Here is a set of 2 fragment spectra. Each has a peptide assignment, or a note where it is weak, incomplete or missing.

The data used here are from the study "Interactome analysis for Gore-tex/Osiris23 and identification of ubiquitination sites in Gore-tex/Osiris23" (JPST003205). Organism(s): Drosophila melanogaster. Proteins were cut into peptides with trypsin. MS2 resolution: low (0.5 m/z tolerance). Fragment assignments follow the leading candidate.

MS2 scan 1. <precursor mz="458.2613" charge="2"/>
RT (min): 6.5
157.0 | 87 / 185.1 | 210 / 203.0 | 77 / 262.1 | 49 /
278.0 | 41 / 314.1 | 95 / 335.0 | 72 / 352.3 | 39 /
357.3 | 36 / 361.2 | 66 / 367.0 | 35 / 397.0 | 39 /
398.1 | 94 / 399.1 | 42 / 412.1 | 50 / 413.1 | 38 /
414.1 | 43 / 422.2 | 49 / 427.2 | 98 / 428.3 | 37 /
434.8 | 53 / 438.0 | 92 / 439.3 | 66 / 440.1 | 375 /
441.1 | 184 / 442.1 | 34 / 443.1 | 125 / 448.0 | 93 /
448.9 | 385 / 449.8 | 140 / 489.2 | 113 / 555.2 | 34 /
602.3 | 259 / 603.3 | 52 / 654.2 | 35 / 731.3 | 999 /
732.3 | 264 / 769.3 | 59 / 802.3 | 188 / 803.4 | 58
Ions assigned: y2+ 262.1 | y3+ 361.2 | y4+ 489.2 | y5+ 602.3 | y6+ 731.3 | y7+ 802.3 | b2+ 185.1 | b3+ 314.1 | b4+ 427.2 | b5+ 555.2 | b6+ 654.2 | b7+ 769.3 | a2+ 157.0 | parent-H2O++ 448.9 | b4+ isotope 428.3 | y5+ isotope 603.3 | y6+ isotope 732.3 | y7+ isotope 803.4
Possible peptides:
* LAELQVDK (very strong)
Error: +0.8 ppm | Bonds covered: 7 of 7 | Precursor neutral mass: 914.508 Da

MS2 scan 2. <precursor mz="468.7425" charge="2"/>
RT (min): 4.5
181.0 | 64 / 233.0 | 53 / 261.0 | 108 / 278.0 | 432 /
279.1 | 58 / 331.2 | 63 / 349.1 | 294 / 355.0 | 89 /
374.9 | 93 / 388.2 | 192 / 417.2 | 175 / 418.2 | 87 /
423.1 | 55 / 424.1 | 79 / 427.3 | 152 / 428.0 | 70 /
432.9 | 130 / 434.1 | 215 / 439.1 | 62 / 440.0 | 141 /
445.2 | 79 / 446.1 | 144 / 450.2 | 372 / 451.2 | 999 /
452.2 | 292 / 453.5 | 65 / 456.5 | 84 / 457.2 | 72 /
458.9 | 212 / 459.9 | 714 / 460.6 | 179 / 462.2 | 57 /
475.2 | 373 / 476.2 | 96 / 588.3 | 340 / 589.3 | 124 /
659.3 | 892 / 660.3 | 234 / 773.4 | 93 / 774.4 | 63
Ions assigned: none made
Possible peptides: not identified
Precursor neutral mass: 935.470 Da